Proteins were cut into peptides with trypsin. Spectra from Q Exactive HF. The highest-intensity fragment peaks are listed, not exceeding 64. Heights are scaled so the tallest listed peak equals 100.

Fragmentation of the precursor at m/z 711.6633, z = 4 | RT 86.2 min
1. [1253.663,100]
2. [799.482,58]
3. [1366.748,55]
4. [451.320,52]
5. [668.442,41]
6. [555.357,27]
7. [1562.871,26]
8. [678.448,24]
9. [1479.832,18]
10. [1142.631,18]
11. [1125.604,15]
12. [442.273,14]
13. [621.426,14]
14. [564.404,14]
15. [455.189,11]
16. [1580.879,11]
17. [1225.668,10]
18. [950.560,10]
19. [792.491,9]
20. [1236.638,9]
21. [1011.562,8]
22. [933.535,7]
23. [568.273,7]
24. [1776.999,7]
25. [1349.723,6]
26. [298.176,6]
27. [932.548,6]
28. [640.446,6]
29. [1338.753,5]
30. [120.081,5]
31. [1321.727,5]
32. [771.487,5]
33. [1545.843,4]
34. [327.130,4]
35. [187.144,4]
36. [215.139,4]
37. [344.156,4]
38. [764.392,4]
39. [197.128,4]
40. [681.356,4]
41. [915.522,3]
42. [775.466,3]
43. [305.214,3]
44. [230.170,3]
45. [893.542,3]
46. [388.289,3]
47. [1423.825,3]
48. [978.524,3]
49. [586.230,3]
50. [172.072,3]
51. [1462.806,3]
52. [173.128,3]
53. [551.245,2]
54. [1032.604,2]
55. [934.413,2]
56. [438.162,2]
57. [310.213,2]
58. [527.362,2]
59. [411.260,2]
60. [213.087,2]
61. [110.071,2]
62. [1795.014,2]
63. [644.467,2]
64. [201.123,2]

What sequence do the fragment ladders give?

The precursor is at m/z 711.6633, its charge is 4+, and its neutral mass is 2842.624 Da.

y ions in order from the C-terminus, measured from water plus a proton (19.018):
y1 451.320: +432.302 = K(+304.21)
y2 564.404: +113.084 = L/I
y3 621.426: +57.022 = G
y4 678.448: +57.022 = G
y5 792.491: +114.043 = N
y6 893.542: +101.051 = T
y7 950.560: +57.018 = G
The whole peptide (MH+) lies 1893.07 above the last y ion, matching unidentified residues

b series, N-terminal residue first, counted from a proton (1.007):
b1 442.273: +441.266 = H with the terminal +304.21
b2 555.357: +113.084 = L/I
b3 668.442: +113.085 = L/I
b4 799.482: +131.040 = M
b6 1011.562: +212.080 = a gap that fits D + P (order open)
b7 1125.604: +114.042 = N
b8 1253.663: +128.059 = Q
b9 1366.748: +113.085 = L/I
b10 1479.832: +113.084 = L/I
b11 1580.879: +101.047 = T
b13 1795.014: +214.135 = a gap that fits L/I + T (order open)

Across the two ladders, b 1795.014 to the complement of y 950.560: 99.06 = V

These steps get as far as [TMTpro]-HLLM{212.080}NQLLT{214.135}VGTNGGLK[TMTpro], leaving the gaps open. Any L could be I.

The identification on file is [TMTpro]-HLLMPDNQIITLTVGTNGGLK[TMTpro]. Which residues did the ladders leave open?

212.080 = PD (calculated 212.080)
214.135 = LT (calculated 214.132)
Its calculated mass is 2842.624 Da, and the precursor gives 2842.624.

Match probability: 99%
Interpreted peaks:
- b8, 1253.663
- b4, 799.482
- b9, 1366.748
- y1, 451.320
- b3, 668.442
- b2, 555.357
- b11-H2O, 1562.871
- y4, 678.448
- b10, 1479.832
- b7, 1125.604
- b1, 442.273
- y3, 621.426
- y2, 564.404
- internal PDNQ, 455.189
- b11, 1580.879
- a8, 1225.668
- y7, 950.560
- y5, 792.491
- b8-NH3, 1236.638
- b6, 1011.562
- y7-NH3, 933.535
- internal PDNQI, 568.273
- b13-H2O, 1776.999
- b9-NH3, 1349.723
- y7-H2O, 932.548
- a3, 640.446
- a9, 1338.753
- a4, 771.487
- internal PDN, 327.130
- internal IT-CO, 187.144
- internal IT, 215.139
- internal IT-H2O, 197.128
- internal PDNQII, 681.356
- y5-NH3, 775.466
- whole tag, 305.214
- y6, 893.542
- internal NG, 172.072
- b10-NH3, 1462.806
- internal TV-CO, 173.128
- y8-NH3, 1032.604
- a2, 527.362
- internal PD, 213.087
- immonium H, 110.071
- b13, 1795.014
- internal TV, 201.123